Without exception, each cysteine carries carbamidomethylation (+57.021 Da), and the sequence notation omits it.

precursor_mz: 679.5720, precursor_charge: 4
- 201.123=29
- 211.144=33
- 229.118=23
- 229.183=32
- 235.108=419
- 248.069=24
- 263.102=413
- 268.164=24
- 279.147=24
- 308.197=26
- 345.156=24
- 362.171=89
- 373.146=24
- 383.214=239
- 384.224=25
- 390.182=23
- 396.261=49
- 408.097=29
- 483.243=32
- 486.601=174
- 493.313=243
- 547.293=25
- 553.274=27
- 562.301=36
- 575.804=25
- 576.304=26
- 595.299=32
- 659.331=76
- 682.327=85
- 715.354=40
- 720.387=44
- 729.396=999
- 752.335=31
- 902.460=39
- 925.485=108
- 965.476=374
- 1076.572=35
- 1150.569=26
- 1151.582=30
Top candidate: DFVEGGFCSCVPPIGKPSVSPDHAR
Match probability: 0.90
Calculated mass: 2714.2581 Da
Explained intensity: 86%
Backbone bonds with an ion: 11 of 24
Stretches of unproven order: D1-F2, E4-F7, S9-V11, P12-I14, P17-V19, P21-D22, H23-R25
Assignments:
- 201.123=29 (int(VE-CO))
- 211.144=33 (int(PI))
- 229.118=23 (int(VE))
- 229.183=32 (unassigned)
- 235.108=419 (a2)
- 248.069=24 (int(CS))
- 263.102=413 (b2)
- 268.164=24 (int(PIG))
- 279.147=24 (unassigned)
- 308.197=26 (int(PPI))
- 345.156=24 (unassigned)
- 362.171=89 (b3)
- 373.146=24 (unassigned)
- 383.214=239 (y3)
- 384.224=25 (unassigned)
- 390.182=23 (unassigned)
- 396.261=49 (int(PIGK))
- 408.097=29 (unassigned)
- 483.243=32 (y9^2)
- 486.601=174 (y14^3)
- 493.313=243 (int(PPIGK))
- 547.293=25 (y10^2)
- 553.274=27 (unassigned)
- 562.301=36 (unassigned)
- 575.804=25 (y11^2)
- 576.304=26 (y11^2 M+1)
- 595.299=32 (y5)
- 659.331=76 (unassigned)
- 682.327=85 (y6)
- 715.354=40 (unassigned)
- 720.387=44 (y14-H2O^2)
- 729.396=999 (y14^2)
- 752.335=31 (b7)
- 902.460=39 (y17^2)
- 925.485=108 (unassigned)
- 965.476=374 (y9)
- 1076.572=35 (unassigned)
- 1150.569=26 (unassigned)
- 1151.582=30 (unassigned)

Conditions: The sample was taken from Caenorhabditis elegans. Sample details: material: whole animals, neuronal proteins labelled by TurboID; genotype: pan-neuronal pkc-1(A160E) gain of function; pan-neuronal TurboID; time: young adult; extract: streptavidin-enriched proteins, total peptides. Peptides were generated by digestion with trypsin. Instrument and fragmentation method: Q Exactive HF, HCD.